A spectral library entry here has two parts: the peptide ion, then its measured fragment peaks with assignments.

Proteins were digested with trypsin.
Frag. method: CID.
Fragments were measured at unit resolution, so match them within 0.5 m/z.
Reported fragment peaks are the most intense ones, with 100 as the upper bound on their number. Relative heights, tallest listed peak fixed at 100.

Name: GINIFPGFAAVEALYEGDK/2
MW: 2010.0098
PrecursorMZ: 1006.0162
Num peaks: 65
285.29 1
370.31 4 a4
387.34 3
398.32 5 b4
415.31 2
432.28 3
448.25 2 y4
472.33 1
500.34 7
501.49 2
517.44 6 a5
518.50 1
527.39 1 b5-H2O
528.28 7 b5-NH3
529.30 2 b5-NH3 13C
545.41 12 b5
546.35 4 b5 13C
611.33 5 y5
681.41 1 b7-H2O
724.48 2 y6
725.48 1 y6 13C
734.09 9 y14 2+
795.47 5 y7
796.59 2 y7 13C
807.67 13 y15 2+
808.53 2
829.47 3 b8-NH3
846.50 4 b8
847.47 1 b8 13C
917.57 4 b9
918.56 1 b9 13C
921.27 3 y17 2+
924.48 7 y8
925.45 2 y8 13C
1023.57 4 y9
1024.56 2 y9 13C
1087.68 3 b11
1088.73 1 b11 13C
1094.53 9 y10
1095.55 5 y10 13C
1165.67 14 y11
1166.58 5 y11 13C
1167.60 1
1216.72 4 b12
1217.77 1 b12 13C
1287.71 1 b13
1312.71 4 y12
1313.86 2 y12 13C
1369.76 4 y13
1370.84 3 y13 13C
1383.69 1
1384.81 1
1400.86 4 b14
1401.86 2 b14 13C
1402.83 1
1466.75 100 y14
1467.76 68 y14 13C
1468.71 18
1563.85 1 b15
1565.01 2
1613.80 19 y15
1614.83 15 y15 13C
1615.83 4
1693.07 1
1727.97 1
Confidence: secure, 99%

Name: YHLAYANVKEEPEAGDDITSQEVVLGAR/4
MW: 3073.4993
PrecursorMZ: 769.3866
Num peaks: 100
301.25 4 b2
303.26 13 y3
393.16 4
416.26 17 y4
417.17 5
486.25 11
487.23 5
489.35 4
512.38 4
515.33 20 y5
516.29 6 y5 13C
525.45 4
526.32 10
544.24 28
560.29 5
584.78 4
588.32 8
595.29 4
614.31 24 y6
615.34 6 y6 13C
631.27 5
640.35 4
641.31 7
676.13 4
677.32 4
684.48 7
687.22 5
688.27 5
690.39 7
691.48 5
772.81 4
773.48 5
778.13 4
780.36 10
781.34 4
808.73 14 b14 2+
815.42 4
821.38 64 b22 3+ or y16-H2O 2+
822.52 5
844.70 9
845.46 4
848.44 9
854.26 51 b23 3+
854.89 23
863.28 4
864.32 5
871.44 10 y8
872.49 4 y8 13C
878.71 6
879.50 11
880.58 6
881.60 8
887.46 100 b24 3+
888.31 5
894.71 7
895.59 5
898.56 5
903.02 4
905.46 4
916.18 4
919.16 9
925.12 81 b25 3+
925.98 6
932.67 7
938.46 5
943.90 23 y18 2+ or b26 3+
944.62 17
948.26 6
950.47 10
952.08 51 b17 2+
952.94 11
958.56 10 y9
961.75 4
967.73 40 b27 3+
982.14 4
987.49 4
1008.64 37 b18 2+
1009.47 6
1040.31 4
1050.41 29
1051.49 40
1052.51 20
1053.64 9
1058.93 11 b19 2+
1059.71 23 y10
1060.59 7
1087.54 15
1097.60 9
1098.56 5
1102.57 7 b20 2+
1112.45 4
1180.47 7
1181.63 4
1231.32 16 b22 2+
1232.29 8
1280.90 15 b23 2+
1281.79 4
1297.49 12
1330.37 14 b24 2+
1331.20 4
Confidence: secure, 99%

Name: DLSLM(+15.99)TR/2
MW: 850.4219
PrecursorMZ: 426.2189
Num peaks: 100
155.09 1
173.15 2
175.16 6 y1
183.09 2
201.12 35 a2
202.21 2
211.14 2
213.20 2
221.27 1
229.12 21 b2
234.23 1
246.22 2
249.14 5
251.19 2
252.27 2
262.26 1
266.24 1
267.18 1
268.57 1
269.24 1
270.24 2
271.20 3
276.23 9 y2
277.40 1
279.27 1
280.19 3
282.20 1
283.28 2
284.35 2
285.24 2
288.20 3 a3
294.37 4
297.21 2
298.22 8 b3-H2O
301.16 1
303.25 4
334.36 2
337.32 1
341.33 3
342.43 2
344.40 1
345.33 1
346.35 3
347.31 1
348.29 2
352.79 2
423.25 5 y3
435.37 1
468.01 3
468.93 1
472.37 6
475.35 3
485.42 1
488.29 2
501.37 2
516.97 1
518.14 2
519.29 2 y4-NH3
524.86 2
525.77 4
530.08 1
531.15 4
532.04 1
536.28 18 y4
537.07 1
540.12 1
545.94 11
546.98 2
548.32 3 a5
549.33 3
550.35 3
551.29 1
558.41 3
563.35 5
564.28 1
565.31 2
566.99 2
572.56 1
576.29 3 b5
581.48 2
582.30 1
585.42 5
588.46 3
589.45 2
605.32 8 y5-H2O
623.36 100 y5
624.42 2 y5 13C
633.37 2
636.43 1
645.42 3
646.46 1
647.44 2
648.43 5
649.44 7
650.50 3
659.38 1
736.45 2 y6
737.53 1
746.53 2
748.50 1
Confidence: secure, 99%